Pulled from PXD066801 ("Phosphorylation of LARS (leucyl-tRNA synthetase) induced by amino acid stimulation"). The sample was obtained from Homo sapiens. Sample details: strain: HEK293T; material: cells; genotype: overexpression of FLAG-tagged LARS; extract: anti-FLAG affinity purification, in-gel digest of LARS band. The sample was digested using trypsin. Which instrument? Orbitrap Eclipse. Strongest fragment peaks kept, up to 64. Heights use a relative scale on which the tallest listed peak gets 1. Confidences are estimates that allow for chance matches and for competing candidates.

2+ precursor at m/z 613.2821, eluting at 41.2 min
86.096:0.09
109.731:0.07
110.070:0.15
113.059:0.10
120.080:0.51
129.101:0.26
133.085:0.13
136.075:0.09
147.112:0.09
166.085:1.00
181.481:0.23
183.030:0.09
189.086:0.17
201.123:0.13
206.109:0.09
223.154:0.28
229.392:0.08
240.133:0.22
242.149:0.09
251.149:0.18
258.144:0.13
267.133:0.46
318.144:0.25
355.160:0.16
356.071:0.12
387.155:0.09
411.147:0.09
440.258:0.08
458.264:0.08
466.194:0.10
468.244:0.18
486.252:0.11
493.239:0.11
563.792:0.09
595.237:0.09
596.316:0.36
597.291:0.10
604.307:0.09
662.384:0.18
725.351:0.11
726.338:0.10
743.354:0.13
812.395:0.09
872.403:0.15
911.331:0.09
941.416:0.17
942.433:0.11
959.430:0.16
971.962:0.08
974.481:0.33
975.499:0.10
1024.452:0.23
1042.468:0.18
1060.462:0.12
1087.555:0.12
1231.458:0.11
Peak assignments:
m/z 166.09: y1 +F
m/z 267.13: y2 +T
m/z 258.14: b2 +EK
m/z 486.25: b4 +DI
m/z 743.35: b6 +QE
m/z 872.40: b7 +E
m/z 959.43: b8 +S
m/z 1060.46: b9 +T
m/z 240.13: b2-H2O
m/z 355.16: b3-H2O
m/z 468.24: b4-H2O
m/z 597.29: b5-NH3
m/z 725.35: b6-H2O
m/z 726.34: b6-NH3
m/z 941.42: b8-H2O
m/z 1042.47: b9-H2O
m/z 189.09: internal-ST
m/z 242.15: internal-IQ
m/z 86.10: immonium L/I
m/z 120.08: immonium F
Best candidate: EKDIQEESTF
P(correct): 99%
Modifications: none; Formula: C52H80N12O22; Precursor mass error: -1.1 ppm; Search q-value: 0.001; Taxon: Homo sapiens; Observed mass: 1224.550 Da; Peptide ends: one end was not made by the enzyme; Residues the ladder does not order: E1-K2, D3-I4, Q5-E6